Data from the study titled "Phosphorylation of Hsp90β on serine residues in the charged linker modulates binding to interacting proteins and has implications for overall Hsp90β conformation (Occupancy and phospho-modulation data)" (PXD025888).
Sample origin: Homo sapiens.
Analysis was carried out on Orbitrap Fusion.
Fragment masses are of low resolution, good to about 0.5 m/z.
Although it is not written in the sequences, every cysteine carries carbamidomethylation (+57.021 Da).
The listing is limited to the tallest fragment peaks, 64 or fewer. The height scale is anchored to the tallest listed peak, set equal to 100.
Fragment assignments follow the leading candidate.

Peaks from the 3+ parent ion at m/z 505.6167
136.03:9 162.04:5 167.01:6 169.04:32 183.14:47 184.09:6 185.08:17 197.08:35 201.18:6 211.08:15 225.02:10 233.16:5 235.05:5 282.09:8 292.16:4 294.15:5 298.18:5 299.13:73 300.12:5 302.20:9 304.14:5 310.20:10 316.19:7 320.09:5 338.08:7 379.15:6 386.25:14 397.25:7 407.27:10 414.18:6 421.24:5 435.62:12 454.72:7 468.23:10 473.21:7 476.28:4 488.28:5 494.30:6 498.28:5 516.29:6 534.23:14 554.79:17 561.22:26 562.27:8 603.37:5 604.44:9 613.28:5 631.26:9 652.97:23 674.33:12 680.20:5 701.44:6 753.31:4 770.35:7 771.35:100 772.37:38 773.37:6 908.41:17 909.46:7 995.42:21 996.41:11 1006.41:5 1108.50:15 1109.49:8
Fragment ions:
ion	m/z
y1 +R(+10.01)	185.08
y2 +N	299.13
y3 +D	414.18
y4 +F	561.22
y5 +I	674.33
y6 +P	771.35
y6²⁺	386.25
y7 +H	908.41
y7²⁺	454.72
y8 +S	995.42
y8²⁺	498.28
y9 +L	1108.50
y9²⁺	554.79
y10²⁺ +V	604.44
y11²⁺ +P	652.97
y11³⁺	435.62
y12²⁺ +P	701.44
y12³⁺	468.23
b2 +LP	211.08
b4 +PV	407.27
b6²⁺ +LS	304.14
b8²⁺ +HP	421.24
y2-NH3	282.09
y6-H2O	753.31
a2	183.14
y4+i	562.27
y6+i	772.37
y7+i	909.46
y8+i	996.41
y9+i	1109.49
Peptide call: LPPVLSHPIFDNR(+10.01)
Probability: 0.99
PTMs: a heavy SILAC label on R13
Molecular formula: C64[13C]6H109N15[15N]4O18
Protein's organism: Homo sapiens
Observed mass: 1513.828 Da
Residues the ladder does not order: none